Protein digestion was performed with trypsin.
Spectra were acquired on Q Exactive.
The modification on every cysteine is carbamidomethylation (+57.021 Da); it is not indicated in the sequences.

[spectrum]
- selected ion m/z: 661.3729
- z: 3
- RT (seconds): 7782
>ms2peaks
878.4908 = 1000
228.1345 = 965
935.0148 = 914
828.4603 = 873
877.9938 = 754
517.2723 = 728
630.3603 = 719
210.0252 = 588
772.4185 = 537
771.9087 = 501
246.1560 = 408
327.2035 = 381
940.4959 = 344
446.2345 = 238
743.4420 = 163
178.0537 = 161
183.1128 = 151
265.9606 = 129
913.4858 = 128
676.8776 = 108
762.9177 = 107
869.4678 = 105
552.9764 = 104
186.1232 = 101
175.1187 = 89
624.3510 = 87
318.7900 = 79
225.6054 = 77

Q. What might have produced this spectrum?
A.
* INVIQEREEKLIAAEAR (confident)

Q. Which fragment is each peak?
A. {"878.4908": "y15++ iso1", "228.1345": "b2+", "935.0148": "y16++", "828.4603": "y14++", "877.9938": "y15++", "517.2723": "y5+", "630.3603": "y6+", "771.9087": "y13++", "246.1560": "y2+", "327.2035": "b3+", "446.2345": "y4+", "743.4420": "y7+", "676.8776": "b11++", "762.9177": "y13-H2O++", "869.4678": "y15-NH3++", "175.1187": "y1+"}

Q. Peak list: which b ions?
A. b2, b3 and b11.

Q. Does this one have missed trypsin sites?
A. Yes: after R7 and K10 (2 in all).